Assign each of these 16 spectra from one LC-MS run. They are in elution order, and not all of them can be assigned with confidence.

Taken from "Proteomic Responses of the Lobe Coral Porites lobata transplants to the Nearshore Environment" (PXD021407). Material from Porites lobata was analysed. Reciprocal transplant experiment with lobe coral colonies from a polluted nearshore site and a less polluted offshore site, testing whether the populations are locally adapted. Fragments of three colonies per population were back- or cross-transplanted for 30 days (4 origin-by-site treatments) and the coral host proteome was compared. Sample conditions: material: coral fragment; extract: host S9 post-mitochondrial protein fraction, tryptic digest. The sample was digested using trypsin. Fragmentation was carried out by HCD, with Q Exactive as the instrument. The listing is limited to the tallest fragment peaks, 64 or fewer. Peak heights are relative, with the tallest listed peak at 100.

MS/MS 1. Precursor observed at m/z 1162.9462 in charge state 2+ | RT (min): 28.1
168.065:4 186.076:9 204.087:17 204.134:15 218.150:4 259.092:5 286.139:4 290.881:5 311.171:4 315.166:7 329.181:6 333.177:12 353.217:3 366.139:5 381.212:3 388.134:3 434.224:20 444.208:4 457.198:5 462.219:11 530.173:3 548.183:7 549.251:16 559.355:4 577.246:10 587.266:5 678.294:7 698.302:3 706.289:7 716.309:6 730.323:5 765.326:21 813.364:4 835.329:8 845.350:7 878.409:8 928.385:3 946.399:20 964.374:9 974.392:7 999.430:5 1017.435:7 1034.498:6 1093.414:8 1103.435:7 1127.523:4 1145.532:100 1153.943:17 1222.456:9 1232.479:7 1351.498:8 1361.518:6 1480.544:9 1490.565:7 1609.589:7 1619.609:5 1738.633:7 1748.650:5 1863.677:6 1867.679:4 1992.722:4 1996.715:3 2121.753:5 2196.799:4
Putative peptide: not identified
Observed mass: 2323.878 Da

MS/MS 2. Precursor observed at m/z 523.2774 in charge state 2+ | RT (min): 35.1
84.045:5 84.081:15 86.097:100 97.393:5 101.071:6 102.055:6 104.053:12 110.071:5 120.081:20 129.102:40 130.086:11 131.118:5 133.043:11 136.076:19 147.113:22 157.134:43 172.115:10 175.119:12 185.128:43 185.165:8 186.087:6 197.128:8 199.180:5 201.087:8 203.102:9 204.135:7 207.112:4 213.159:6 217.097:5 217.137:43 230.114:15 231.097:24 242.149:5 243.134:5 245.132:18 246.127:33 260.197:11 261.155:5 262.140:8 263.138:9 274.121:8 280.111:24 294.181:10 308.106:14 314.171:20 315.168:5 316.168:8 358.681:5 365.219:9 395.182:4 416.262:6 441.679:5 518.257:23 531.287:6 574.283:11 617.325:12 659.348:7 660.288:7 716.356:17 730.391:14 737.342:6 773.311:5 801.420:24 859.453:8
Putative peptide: MLAAQDVAAR - very likely, 90%
Observed mass: 1044.540 Da
Ions assigned:
imm. Q-NH3	84.045
imm. L/I	86.097
imm. Q	101.071
imm. M	104.053
y1	175.119
a2	217.137
VAA internal	242.149
b2	245.132
b3	316.168
y4	416.262
y5	531.287
y6	659.348
y7	730.391
y8	801.420

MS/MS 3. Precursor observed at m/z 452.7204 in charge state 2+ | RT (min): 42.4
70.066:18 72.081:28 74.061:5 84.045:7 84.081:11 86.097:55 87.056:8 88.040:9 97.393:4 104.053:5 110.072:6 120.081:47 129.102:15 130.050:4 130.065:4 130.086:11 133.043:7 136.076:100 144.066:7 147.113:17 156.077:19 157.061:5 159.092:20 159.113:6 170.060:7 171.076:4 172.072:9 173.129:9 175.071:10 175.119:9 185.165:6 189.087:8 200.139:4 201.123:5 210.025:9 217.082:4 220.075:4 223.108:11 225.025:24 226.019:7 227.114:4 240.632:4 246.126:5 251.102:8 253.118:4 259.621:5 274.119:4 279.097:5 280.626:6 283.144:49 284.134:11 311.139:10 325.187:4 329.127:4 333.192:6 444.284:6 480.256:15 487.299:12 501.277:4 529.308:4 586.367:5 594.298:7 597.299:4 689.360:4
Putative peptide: YFNPVGAH - likely, 65%
Observed mass: 903.426 Da
Ions assigned:
imm. P	70.066
imm. V	72.081
imm. N	87.056
imm. H	110.072
imm. F	120.081
imm. Y	136.076
y1	156.077
y2	227.114
y5++	240.632
a2	283.144
y3	284.134
b2	311.139
PVGA internal	325.187
y5	480.256
y6	594.298

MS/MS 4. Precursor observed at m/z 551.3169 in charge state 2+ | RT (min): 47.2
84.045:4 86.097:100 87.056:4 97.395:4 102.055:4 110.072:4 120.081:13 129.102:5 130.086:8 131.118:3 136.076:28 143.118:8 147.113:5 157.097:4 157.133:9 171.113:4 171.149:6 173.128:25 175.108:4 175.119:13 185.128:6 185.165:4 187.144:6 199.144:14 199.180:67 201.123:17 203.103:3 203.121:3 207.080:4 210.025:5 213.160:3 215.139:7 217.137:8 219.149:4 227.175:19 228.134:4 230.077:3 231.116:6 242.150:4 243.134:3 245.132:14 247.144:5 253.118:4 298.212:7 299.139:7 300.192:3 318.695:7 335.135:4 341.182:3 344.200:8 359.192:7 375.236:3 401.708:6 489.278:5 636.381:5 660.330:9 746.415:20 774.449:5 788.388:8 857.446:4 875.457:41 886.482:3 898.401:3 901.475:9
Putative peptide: LIEGSINSLR - near certain, 99%
Observed mass: 1100.619 Da
Ions assigned:
imm. E-H2O	84.045
imm. L/I	86.097
imm. N	87.056
imm. E	102.055
SI-CO internal	173.128
y1	175.119
a2	199.180
SI internal	201.123
IE-CO internal	215.139
b2	227.175
IN internal	228.134
IE internal	243.134
y3	375.236
y4	489.278
y7	746.415
y8-H2O	857.446
y8	875.457

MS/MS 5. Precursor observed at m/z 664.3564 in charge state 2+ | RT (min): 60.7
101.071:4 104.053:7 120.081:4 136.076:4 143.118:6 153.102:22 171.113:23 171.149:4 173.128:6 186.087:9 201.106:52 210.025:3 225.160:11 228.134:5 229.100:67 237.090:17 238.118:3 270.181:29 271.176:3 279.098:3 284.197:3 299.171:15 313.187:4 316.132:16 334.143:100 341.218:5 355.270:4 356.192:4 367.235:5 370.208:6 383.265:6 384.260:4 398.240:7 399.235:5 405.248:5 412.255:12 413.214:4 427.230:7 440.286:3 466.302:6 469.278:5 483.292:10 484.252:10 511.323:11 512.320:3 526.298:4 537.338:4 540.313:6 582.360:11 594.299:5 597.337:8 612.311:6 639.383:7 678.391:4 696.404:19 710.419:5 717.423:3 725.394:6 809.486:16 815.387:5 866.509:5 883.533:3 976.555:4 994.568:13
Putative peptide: VAVLGAAGGIGQPMS - near certain, 99%
Observed mass: 1326.698 Da
Ions assigned:
imm. Q	101.071
imm. M	104.053
a2	143.118
b2-H2O	153.102
b2	171.113
GQ internal	186.087
PM-CO internal	201.106
GGI internal	228.134
PM internal	229.100
y2	237.090
b3	270.181
AVL internal	284.197
IGQ internal	299.171
LGAA internal	313.187
y3-H2O	316.132
y3	334.143
AVLG internal	341.218
a4	355.270
GIGQ internal	356.192
b4	383.265
b5	440.286
b6	511.323
b7	582.360
b8	639.383
b9-H2O	678.391
b9	696.404
b10	809.486
b11	866.509
b12-H2O	976.555
b12	994.568

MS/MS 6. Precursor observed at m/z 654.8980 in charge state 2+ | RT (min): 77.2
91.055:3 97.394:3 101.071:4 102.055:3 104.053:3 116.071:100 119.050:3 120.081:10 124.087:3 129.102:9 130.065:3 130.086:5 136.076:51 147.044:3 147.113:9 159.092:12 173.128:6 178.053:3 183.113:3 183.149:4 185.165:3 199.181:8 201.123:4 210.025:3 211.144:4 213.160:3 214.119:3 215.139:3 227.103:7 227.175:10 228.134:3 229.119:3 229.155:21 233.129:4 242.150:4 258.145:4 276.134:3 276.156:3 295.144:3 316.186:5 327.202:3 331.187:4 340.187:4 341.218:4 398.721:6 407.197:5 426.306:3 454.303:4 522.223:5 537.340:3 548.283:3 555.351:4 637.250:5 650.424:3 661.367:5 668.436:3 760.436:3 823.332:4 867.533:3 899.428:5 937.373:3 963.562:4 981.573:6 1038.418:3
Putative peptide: LLAGVTIAQGGVLP - near certain, 99%
Observed mass: 1307.781 Da
Ions assigned:
imm. Q	101.071
y1	116.071
a2	199.181
y2-H2O	211.144
GGV internal	214.119
b2	227.175
AGV internal	228.134
y2	229.155
LAG internal	242.150
GVT internal	258.145
GGVL internal	327.202
LAGV internal	341.218
a5	426.306
b5	454.303
b6-H2O	537.340
b6	555.351
b7-H2O	650.424
b7	668.436
b9	867.533
b11-H2O	963.562
b11	981.573

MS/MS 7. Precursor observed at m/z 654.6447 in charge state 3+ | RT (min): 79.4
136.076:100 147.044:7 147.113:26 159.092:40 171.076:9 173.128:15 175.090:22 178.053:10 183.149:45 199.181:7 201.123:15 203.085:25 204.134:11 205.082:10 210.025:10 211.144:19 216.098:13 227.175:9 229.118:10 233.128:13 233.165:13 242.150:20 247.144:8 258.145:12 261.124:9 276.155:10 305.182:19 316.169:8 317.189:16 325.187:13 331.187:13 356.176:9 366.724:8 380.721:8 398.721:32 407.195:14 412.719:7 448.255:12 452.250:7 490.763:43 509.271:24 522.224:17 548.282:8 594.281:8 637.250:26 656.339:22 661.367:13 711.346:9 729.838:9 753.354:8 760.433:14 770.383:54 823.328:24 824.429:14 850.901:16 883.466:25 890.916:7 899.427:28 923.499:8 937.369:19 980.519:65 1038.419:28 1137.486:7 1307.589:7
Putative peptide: YPIEHGIVTNWDEMEK with an M+1 precursor - likely, 75%
Observed mass: 1960.912 Da (M+1 peak)
Ions assigned:
imm. Y	136.076
y1	147.113
imm. W	159.092
a2	233.128
y2-H2O	258.145
b2	261.124
y2	276.155
y3	407.195
y12++	729.838
y14++	850.901
y15-NH3++	890.916
y15++	899.427

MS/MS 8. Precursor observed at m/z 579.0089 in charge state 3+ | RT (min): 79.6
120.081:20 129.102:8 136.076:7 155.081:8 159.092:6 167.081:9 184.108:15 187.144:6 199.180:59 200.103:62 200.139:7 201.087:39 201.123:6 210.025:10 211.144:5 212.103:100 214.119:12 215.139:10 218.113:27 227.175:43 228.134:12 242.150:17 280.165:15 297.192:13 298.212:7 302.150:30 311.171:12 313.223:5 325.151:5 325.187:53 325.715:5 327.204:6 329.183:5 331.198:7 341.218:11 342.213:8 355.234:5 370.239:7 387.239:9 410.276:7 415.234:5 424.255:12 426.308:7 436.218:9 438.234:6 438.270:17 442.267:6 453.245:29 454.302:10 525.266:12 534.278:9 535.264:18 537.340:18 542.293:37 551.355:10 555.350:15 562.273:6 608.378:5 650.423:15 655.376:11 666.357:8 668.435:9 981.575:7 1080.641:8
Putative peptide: LLAGVTIAQGGVLPNIQA - near certain, 99%
Observed mass: 1734.005 Da
Ions assigned:
a2	199.180
y2-H2O	200.103
y2-NH3	201.087
GGV internal	214.119
y2	218.113
b2	227.175
AGV internal	228.134
LAG internal	242.150
b3	298.212
LPN internal	325.187
GGVL internal	327.204
AGVT internal	329.183
y3	331.198
LAGV internal	341.218
b4	355.234
VLPN internal	424.255
a5	426.308
LPNI internal	438.270
PNIQ internal	453.245
b5	454.302
y5-NH3	525.266
b6-H2O	537.340
y5	542.293
b6	555.350
b7-H2O	650.423
y6	655.376
b7	668.435
b11	981.575
b12	1080.641

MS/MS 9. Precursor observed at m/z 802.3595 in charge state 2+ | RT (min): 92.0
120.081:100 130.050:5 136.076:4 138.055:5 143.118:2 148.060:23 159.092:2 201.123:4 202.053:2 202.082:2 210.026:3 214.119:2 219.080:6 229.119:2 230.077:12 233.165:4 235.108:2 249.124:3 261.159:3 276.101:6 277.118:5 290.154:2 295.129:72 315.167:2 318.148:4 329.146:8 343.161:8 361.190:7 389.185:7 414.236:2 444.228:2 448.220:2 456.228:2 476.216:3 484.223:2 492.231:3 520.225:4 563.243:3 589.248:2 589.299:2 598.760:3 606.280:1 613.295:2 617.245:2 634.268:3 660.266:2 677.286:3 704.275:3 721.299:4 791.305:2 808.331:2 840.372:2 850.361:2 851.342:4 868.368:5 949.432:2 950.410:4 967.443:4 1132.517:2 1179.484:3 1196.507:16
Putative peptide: AM(ox)GIMNSFVNDIFE - near certain, 99%
Observed mass: 1602.704 Da
Ions assigned:
imm. F	120.081
y1-H2O	130.050
y1	148.060
DI-CO internal	201.123
NS internal	202.082
VN internal	214.119
b2	219.080
DI internal	229.119
ND internal	230.077
IF-CO internal	233.165
SF internal	235.108
IF internal	261.159
b3	276.101
y2-H2O	277.118
y2	295.129
M(ox)GI internal	318.148
VND internal	329.146
NDI internal	343.161
a4	361.190
b4	389.185
NSFV internal	448.220
b5-CH4SO	456.228
FVND internal	476.216
a5	492.231
b5	520.225
b6-NH3	617.245
b6	634.268
b7-NH3	704.275
b7	721.299
a8	840.372
b8-H2O	850.361
b8-NH3	851.342
b8	868.368
b9-H2O	949.432
b9-NH3	950.410
b9	967.443
b11-NH3	1179.484
b11	1196.507

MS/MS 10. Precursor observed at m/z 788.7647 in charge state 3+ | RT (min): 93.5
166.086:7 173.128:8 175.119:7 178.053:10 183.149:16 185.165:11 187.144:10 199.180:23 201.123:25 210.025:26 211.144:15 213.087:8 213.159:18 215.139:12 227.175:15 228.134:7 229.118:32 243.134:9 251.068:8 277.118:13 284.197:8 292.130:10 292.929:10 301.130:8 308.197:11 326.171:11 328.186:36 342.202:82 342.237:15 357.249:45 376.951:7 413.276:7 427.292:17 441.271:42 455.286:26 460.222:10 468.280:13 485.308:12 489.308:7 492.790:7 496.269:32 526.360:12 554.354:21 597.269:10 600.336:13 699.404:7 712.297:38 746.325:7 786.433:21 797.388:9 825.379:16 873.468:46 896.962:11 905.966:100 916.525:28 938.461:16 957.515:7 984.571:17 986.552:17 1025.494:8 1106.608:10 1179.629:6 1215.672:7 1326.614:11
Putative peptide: LIDLVPPLC(cam)EDLLSSVDQPLK - near certain, 99%
Observed mass: 2363.272 Da
Ions assigned:
a2	199.180
b2	227.175
PPL internal	308.197
DLV internal	328.186
b3	342.202
y3	357.249
a4	427.292
IDLV internal	441.271
b4	455.286
y4-NH3	468.280
y4	485.308
a5	526.360
b5	554.354
PPLC(cam)E internal	597.269
y5	600.336
y6	699.404
PPLC(cam)ED internal	712.297
y7	786.433
y8	873.468
y16-H2O++	896.962
y16++	905.966
y9	986.552

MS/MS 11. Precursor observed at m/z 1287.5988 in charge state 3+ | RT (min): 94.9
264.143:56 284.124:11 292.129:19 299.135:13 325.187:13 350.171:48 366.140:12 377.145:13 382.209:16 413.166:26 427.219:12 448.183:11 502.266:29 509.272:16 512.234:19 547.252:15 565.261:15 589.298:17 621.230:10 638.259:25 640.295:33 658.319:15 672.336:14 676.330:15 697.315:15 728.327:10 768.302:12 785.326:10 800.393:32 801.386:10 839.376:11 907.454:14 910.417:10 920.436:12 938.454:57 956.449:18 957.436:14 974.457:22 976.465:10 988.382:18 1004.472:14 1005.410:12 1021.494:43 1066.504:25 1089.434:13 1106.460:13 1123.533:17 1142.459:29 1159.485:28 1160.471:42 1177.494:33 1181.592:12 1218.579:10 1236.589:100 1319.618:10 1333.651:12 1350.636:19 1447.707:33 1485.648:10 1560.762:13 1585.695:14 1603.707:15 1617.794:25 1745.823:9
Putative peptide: APESLYQPSFLGMESAGIHETTYN(deam)SIMKC(cam)DVDIR - long shot, 30% / APESLYQ(deam)PSFLGMESAGIHETTYNSIMKC(cam)DVDIR - long shot, 20%
Observed mass: 3859.775 Da
Ions assigned for the leading candidate:
y11++	676.330
b9-NH3	956.449
b21++	1123.533
y10-H2O	1218.579
y10	1236.589

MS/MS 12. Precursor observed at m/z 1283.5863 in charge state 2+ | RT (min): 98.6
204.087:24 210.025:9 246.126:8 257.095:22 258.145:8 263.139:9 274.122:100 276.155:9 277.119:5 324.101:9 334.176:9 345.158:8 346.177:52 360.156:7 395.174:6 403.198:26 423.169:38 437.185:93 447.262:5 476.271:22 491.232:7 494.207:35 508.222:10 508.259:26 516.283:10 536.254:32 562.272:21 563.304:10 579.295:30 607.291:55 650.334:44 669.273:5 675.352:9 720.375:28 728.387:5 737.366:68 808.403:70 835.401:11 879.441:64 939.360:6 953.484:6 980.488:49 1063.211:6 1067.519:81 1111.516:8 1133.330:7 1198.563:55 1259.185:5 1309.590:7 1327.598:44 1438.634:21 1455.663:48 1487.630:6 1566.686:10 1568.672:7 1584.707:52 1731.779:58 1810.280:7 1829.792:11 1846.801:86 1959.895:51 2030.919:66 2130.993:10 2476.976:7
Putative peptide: LC(cam)YVALDFEQEMSTAASSSSLEK - very likely, 90%
Observed mass: 2565.158 Da
Ions assigned:
a2	246.126
y2-H2O	258.145
YV internal	263.139
b2	274.122
y2	276.155
FE internal	277.119
C(cam)Y internal	324.101
YVA internal	334.176
C(cam)YV internal	423.169
b3	437.185
YVAL internal	447.262
y4	476.271
C(cam)YVA internal	494.207
a4	508.259
b4	536.254
y5	563.304
a5	579.295
b5	607.291
y6	650.334
b6	720.375
y7	737.366
y8	808.403
b7	835.401
y9	879.441
y10	980.488
y11	1067.519
b9	1111.516
y12	1198.563
y13-H2O	1309.590
y13	1327.598
y14-NH3	1438.634
y14	1455.663
y15-H2O	1566.686
b13-H2O	1568.672
y15	1584.707
y16	1731.779
b16	1829.792
y17	1846.801
y18	1959.895
y19	2030.919

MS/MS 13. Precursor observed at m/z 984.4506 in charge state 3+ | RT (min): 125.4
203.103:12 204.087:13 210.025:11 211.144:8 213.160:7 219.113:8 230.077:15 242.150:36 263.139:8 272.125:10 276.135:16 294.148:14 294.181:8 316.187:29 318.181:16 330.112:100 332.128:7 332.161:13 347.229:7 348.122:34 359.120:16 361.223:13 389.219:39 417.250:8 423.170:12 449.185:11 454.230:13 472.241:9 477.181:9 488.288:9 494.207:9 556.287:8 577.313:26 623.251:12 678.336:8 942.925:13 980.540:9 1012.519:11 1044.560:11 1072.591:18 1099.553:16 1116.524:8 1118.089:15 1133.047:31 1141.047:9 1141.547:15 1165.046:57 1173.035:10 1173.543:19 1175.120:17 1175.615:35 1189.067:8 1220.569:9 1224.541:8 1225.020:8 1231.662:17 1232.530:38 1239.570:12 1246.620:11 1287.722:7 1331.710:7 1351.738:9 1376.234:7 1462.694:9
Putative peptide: AVAFVPISGWHGDNM(ox)M(ox)EPSANMPWFK - long shot, 10% / AVAFVPISGWHGDNMM(ox)EPSANM(ox)PWFK - long shot, 10% / AVAFVPISGWHGDNM(ox)MEPSANM(ox)PWFK - long shot, 5%
The peaks do not settle the modification site.
Observed mass: 2950.330 Da
Ions assigned for the leading candidate:
b3	242.150
y2	294.181
a4	361.223
b4	389.219
b5	488.288
y4	577.313
y21++	1232.530

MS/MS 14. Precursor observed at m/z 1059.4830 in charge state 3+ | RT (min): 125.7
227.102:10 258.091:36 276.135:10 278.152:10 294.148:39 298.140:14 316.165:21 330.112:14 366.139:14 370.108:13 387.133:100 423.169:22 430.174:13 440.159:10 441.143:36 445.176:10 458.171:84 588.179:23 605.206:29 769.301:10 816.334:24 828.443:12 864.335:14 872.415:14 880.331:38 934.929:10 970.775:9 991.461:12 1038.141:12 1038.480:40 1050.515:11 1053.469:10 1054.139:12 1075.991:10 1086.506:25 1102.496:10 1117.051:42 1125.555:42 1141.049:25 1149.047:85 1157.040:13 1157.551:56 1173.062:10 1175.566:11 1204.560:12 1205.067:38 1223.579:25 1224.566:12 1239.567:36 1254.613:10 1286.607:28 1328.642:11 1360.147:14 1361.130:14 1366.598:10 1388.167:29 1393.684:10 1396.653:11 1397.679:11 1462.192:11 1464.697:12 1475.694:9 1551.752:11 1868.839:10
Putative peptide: no peptide assigned
Observed mass: 3175.427 Da

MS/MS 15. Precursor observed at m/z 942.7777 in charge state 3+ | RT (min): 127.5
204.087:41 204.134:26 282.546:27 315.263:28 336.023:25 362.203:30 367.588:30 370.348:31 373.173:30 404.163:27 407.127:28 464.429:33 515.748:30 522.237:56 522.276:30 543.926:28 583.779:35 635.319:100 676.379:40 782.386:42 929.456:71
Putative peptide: HTGPGILSM(ox)ANAGANTNGSQFFLC(cam)TNK with an M+2 precursor - likely, 70% / HTGP(ox)GILSMANAGANTNGSQFFLC(cam)TNK with an M+2 precursor - long shot, 10% / HTGPGILSM(ox)ANAGANTN(deam)GSQFFLC(cam)TNK with an M+1 precursor - long shot, 5%
Observed mass: 2825.311 Da (M+2 peak)
Ions assigned for the leading candidate:
y3	362.203
M(ox)ANA internal	404.163
y4	522.237
b12++	583.779
y5	635.319
b7	676.379
y6	782.386
y7	929.456

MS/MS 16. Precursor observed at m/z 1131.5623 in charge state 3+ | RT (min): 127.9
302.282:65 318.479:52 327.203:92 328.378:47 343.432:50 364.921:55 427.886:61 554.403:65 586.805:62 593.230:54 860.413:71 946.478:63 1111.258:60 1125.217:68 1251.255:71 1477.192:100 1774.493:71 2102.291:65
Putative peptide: NVIIWGNHSSTQYPDVNHGTVVLPDGESSIR with an M+1 precursor - toss-up, 45% / NVIIWGN(deam)HSSTQYPDVNHGTVVLPDGESSIR - long shot, 10%
A deamidated peptide is hard to tell from a heavier isotope of the unmodified one.
Observed mass: 3391.665 Da (M+1 peak)
Ions assigned for the leading candidate:
b3	327.203
y8	860.413
y18++	946.478
precursor-H2O+++	1125.217